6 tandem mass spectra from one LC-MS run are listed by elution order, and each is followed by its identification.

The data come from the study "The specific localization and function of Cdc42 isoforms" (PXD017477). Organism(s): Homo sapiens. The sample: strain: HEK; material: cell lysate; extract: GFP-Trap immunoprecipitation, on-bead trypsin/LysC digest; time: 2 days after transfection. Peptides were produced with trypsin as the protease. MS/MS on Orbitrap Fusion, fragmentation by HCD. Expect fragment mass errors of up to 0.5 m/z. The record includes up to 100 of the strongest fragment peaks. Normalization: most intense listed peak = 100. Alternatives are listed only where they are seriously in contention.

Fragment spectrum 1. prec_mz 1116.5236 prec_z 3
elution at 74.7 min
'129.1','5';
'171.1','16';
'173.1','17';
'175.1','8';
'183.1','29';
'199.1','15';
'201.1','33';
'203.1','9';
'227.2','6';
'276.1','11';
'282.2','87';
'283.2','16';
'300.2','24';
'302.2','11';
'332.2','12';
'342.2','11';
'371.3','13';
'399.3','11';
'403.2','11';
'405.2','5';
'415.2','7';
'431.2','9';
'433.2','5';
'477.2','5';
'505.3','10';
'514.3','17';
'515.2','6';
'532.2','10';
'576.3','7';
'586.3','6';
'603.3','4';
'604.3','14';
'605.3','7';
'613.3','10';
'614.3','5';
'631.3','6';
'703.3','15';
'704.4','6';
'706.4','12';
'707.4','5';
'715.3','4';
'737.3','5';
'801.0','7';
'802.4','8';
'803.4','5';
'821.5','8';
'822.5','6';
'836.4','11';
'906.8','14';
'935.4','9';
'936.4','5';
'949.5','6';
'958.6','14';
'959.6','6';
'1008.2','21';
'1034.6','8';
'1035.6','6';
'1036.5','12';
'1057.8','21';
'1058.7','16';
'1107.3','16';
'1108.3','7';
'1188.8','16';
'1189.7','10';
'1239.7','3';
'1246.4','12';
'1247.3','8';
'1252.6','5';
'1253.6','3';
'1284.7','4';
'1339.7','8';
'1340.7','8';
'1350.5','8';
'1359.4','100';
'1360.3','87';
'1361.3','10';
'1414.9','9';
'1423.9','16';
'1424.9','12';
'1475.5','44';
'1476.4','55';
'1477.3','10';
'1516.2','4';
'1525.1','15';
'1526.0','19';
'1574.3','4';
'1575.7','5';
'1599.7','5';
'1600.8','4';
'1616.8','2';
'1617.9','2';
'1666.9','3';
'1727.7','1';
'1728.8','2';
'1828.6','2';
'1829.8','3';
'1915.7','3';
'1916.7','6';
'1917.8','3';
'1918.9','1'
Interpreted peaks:
173.1,a2
175.1,y1
183.1,b2-H2O
201.1,b2
203.1,y3 2+
276.1,y2
282.2,b3-H2O
300.2,b3
371.3,a4
399.3,b4
405.2,y3
603.3,a6
613.3,b6-H2O
614.3,b6-H2O M+1
631.3,b6
706.4,y6
707.4,y6 M+1
821.5,y7
822.5,y7 M+1
906.8,y24 3+ or y16-NH3 2+
958.6,y17 2+
1008.2,y18 2+
1036.5,y9
1057.8,y19 2+
1107.3,y20 2+
1188.8,y21 2+
1246.4,y22 2+
1252.6,y11
1253.6,y11 M+1
1339.7,y12
1340.7,y12 M+1
1359.4,y24 2+
1423.9,y25 2+
1475.5,y26 2+
1525.1,y27 2+
1574.3,y28 2+
1727.7,y15
1728.8,y15 M+1
1915.7,y17
Peptide: VTVVCEPEDYVVVSTEMQSSESKDTSLETR
Match probability: 90%
Organism: Homo sapiens | Precursor neutral mass: 3346.549 Da

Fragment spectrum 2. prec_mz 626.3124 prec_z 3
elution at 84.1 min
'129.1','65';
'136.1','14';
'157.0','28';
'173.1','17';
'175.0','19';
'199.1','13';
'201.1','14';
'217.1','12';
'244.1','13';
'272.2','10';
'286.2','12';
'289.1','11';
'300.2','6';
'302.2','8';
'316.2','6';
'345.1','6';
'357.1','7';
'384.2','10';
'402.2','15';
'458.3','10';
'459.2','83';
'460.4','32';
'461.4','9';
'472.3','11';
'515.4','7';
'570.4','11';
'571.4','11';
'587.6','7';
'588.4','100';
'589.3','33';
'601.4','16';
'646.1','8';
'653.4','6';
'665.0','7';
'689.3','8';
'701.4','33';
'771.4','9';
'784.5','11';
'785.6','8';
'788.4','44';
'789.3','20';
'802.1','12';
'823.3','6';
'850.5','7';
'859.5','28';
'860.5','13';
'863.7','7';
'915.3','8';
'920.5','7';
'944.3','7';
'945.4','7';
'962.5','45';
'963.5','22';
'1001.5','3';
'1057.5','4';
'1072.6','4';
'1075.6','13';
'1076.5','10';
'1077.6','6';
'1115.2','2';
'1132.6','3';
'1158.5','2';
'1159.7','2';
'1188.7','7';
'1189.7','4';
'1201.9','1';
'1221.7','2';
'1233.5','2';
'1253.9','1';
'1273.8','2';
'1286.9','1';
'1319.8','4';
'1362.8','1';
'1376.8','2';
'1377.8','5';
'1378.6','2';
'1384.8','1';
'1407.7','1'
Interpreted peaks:
129.1,a2
157.0,b2
175.0,y1
272.2,y2-NH3
286.2,b3
289.1,y2
384.2,y3-H2O
402.2,y3
458.3,b9 2+
459.2,y4
460.4,y4 M+1
588.4,y5
589.3,y5 M+1
689.3,b7
701.4,y6
771.4,y7-NH3
784.5,b8-H2O
788.4,y7
789.3,y7 M+1
859.5,y8
860.5,y8 M+1
915.3,b9
945.4,y9-NH3
962.5,y9
963.5,y9 M+1
1001.5,b10-NH3
1057.5,y10-H2O
1075.6,y10
1076.5,y10 M+1
1188.7,y11
1189.7,y11 M+1
1319.8,y12
1376.8,y13
Peptide: GVESQGMLLCASIEGINR
Match probability: 90%
Organism: Homo sapiens | Precursor neutral mass: 1875.915 Da

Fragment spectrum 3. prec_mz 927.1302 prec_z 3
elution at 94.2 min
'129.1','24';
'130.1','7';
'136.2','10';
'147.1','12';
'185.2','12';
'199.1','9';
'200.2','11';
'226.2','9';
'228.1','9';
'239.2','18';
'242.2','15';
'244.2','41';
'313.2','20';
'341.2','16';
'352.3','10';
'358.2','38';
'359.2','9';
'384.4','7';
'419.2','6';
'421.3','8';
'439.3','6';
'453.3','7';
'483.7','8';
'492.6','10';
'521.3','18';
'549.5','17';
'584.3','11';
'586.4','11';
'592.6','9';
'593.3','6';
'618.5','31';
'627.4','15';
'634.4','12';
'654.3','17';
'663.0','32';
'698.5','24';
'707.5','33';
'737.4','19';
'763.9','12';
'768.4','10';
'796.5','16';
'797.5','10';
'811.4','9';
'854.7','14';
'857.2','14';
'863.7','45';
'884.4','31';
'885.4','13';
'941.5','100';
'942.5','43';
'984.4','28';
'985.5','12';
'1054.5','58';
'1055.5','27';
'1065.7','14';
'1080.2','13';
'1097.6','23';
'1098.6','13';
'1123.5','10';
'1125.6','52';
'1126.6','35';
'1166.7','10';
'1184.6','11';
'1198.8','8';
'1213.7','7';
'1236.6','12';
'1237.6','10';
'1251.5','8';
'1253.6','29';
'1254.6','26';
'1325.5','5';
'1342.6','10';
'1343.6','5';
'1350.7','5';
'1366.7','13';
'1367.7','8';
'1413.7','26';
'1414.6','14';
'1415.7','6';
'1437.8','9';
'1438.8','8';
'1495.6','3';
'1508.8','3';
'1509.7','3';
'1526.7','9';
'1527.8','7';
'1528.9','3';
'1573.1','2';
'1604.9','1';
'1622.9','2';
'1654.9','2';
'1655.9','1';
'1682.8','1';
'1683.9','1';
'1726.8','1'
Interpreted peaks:
129.1,y1-H2O
136.2,immonium Y
147.1,y1
226.2,y2-H2O
239.2,b2
244.2,y2
341.2,y3-NH3
352.3,b3
358.2,y3
359.2,y3 M+1
421.3,b4-H2O
439.3,b4
521.3,y4
549.5,b10 2+
593.3,b11 2+
627.4,y11 2+ or b12-H2O 2+
634.4,y5
654.3,b6
663.0,b13-H2O 2+
698.5,b14-H2O 2+
707.5,b14 2+
737.4,y6
763.9,b15 2+
768.4,b7
854.7,b17-H2O 2+
863.7,b17 2+
884.4,y7
885.4,y7 M+1
941.5,y8
942.5,y8 M+1
984.4,b9
985.5,b9 M+1
1054.5,y9
1055.5,y9 M+1
1097.6,b10
1098.6,b10 M+1
1125.6,y10
1126.6,y10 M+1
1184.6,b11
1236.6,y11-NH3
1237.6,y11-NH3 M+1
1253.6,y11
1325.5,b13-NH3
1342.6,b13
1343.6,b13 M+1
1366.7,y12
1367.7,y12 M+1
1413.7,b14
1414.6,b14 M+1
1437.8,y13
1438.8,y13 M+1
1508.8,y14
1526.7,b15
1527.8,b15 M+1
1654.9,b16
1655.9,b16 M+1
1682.8,y16
Peptide: THISSQNSELSSAALQALGFCLYNPK
Match probability: 90%
Organism: Homo sapiens | Precursor neutral mass: 2778.369 Da

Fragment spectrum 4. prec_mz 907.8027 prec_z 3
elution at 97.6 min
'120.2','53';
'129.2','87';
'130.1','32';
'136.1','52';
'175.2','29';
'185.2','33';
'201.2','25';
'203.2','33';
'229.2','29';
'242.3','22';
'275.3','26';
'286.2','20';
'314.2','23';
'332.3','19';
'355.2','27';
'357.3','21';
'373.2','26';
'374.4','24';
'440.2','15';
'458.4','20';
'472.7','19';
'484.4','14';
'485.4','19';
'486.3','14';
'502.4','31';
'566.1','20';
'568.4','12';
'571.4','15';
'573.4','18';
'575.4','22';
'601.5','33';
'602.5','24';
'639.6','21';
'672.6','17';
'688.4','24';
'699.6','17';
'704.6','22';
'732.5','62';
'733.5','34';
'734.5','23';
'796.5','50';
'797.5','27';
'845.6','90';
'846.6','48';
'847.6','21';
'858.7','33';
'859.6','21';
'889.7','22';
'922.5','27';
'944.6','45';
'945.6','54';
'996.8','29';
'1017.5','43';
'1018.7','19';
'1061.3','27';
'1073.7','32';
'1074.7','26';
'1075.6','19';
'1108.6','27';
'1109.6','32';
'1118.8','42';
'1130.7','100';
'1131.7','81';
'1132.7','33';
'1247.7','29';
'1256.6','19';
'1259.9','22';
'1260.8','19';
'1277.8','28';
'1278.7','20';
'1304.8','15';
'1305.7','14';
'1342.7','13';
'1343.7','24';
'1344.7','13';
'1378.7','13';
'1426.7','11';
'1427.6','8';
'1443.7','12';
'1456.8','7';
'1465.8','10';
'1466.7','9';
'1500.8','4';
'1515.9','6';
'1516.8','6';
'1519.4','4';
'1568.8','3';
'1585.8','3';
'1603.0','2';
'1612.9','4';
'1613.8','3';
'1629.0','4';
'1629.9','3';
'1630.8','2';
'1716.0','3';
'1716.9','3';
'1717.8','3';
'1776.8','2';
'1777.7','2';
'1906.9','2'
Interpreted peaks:
129.2,y1-H2O
136.1,immonium Y
201.2,a2
229.2,b2
286.2,b3
314.2,y3-H2O
332.3,y3
355.2,b4-H2O
373.2,b4
566.1,y10 2+
573.4,y5
601.5,b6
732.5,b13 2+
796.5,b14 2+
858.7,y15 2+
996.8,y17 2+
1017.5,y9
1018.7,y9 M+1
1061.3,y18 2+
1118.8,y19 2+
1130.7,y10
1131.7,y10 M+1
1259.9,b22 2+
1304.8,y23 2+
1515.9,y13
1516.8,y13 M+1
1629.0,y14
1629.9,y14 M+1
1716.0,y15
1716.9,y15 M+1
Peptide: LDGSLDEYLSLQEQLTDVEKLQGK
Match probability: 99%
Monoisotopic mass: 2720.3756 Da | Organism: Homo sapiens | Precursor neutral mass: 2720.386 Da

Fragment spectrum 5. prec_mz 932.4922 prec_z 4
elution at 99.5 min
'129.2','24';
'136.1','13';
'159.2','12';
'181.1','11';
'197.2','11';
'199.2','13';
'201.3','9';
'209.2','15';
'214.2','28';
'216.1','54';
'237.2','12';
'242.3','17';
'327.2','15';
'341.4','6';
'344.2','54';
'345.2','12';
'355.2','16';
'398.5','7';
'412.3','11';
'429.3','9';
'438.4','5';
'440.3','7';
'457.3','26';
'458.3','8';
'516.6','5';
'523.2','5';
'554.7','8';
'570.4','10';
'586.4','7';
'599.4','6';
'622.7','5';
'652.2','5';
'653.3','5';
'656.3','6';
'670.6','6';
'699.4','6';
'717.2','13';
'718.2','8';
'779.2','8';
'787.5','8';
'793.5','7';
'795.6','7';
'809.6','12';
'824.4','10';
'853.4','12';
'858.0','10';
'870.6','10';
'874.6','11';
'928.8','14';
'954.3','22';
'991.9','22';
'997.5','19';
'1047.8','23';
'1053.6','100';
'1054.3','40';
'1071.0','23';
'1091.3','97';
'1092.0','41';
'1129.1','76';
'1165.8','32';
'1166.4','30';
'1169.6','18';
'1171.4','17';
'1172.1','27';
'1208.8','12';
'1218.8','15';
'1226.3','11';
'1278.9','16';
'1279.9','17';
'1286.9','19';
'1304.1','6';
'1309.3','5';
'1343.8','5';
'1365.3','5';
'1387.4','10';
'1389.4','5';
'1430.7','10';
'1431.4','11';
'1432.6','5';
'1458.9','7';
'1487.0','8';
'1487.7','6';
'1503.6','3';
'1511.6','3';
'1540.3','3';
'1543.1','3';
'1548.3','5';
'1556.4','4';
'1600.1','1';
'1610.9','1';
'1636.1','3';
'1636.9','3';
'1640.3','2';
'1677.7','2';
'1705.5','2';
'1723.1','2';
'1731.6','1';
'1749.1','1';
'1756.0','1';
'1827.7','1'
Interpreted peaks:
129.2,y1-H2O
136.1,immonium Y
159.2,immonium W
199.2,b2-NH3
216.1,b2
327.2,b3-NH3
344.2,b3
355.2,y3
429.3,a4
440.3,b4-NH3
457.3,b4
458.3,b4 M+1
570.4,b5
599.4,a6
656.3,y5
717.2,y12 2+
787.5,y6
874.6,y15 2+
997.5,y8
1053.6,y28 3+
1171.4,y31 3+
1286.9,y22 2+
1430.7,y25 2+
1487.0,y26 2+
1636.1,y29 2+
Peptide: SQQIIGQLSSLHNIYLIASIDHLNAPLMWDHAK
Match probability: 90%
Monoisotopic mass: 3725.9352 Da | Organism: Homo sapiens | Precursor neutral mass: 3725.940 Da

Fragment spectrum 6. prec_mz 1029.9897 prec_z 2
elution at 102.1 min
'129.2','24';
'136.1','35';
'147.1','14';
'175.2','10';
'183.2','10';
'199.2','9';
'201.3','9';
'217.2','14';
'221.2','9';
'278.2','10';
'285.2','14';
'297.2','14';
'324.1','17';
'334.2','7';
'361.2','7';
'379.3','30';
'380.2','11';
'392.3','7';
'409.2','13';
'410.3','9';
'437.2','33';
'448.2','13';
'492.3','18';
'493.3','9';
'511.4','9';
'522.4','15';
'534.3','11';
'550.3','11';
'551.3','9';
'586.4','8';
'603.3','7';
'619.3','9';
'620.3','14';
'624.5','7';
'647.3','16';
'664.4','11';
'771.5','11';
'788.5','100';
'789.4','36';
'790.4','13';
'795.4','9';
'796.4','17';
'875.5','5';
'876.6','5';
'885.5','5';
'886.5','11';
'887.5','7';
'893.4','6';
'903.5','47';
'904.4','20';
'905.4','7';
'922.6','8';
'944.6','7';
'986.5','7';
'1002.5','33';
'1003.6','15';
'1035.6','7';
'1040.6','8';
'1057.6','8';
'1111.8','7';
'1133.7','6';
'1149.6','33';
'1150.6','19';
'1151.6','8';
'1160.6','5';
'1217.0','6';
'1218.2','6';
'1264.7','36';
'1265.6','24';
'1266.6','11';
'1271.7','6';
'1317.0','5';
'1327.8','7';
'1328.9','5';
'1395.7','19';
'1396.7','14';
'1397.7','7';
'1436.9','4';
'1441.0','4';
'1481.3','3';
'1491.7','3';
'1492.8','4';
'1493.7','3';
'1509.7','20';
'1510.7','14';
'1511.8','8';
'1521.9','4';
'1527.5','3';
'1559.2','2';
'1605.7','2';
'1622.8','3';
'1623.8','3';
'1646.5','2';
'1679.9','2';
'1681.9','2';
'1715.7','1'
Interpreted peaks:
129.2,y1-H2O
136.1,immonium Y
147.1,y1
199.2,b2-H2O
217.2,b2
278.2,y2
361.2,y3-H2O
379.3,y3
409.2,a4
437.2,b4
492.3,y4
522.4,a5
550.3,b5
603.3,y5-NH3
620.3,y5
647.3,b6-NH3
664.4,b6
771.5,y7-NH3
788.5,y7
789.4,y7 M+1
795.4,b7
885.5,y8-H2O
886.5,y8-NH3
887.5,y8-NH3 M+1
893.4,b8-NH3
903.5,y8
904.4,y8 M+1
1002.5,y9
1003.6,y9 M+1
1149.6,y10
1150.6,y10 M+1
1264.7,y11
1265.6,y11 M+1
1271.7,b11
1395.7,y12
1396.7,y12 M+1
1491.7,y13-H2O
1492.8,y13-NH3
1493.7,y13-NH3 M+1
1509.7,y13
1510.7,y13 M+1
1605.7,y14-NH3
1622.8,y14
1623.8,y14 M+1
1679.9,y15
Peptide: LCYGLNMDFVDPAQITMK
Match probability: 90%
Organism: Homo sapiens | Precursor neutral mass: 2057.965 Da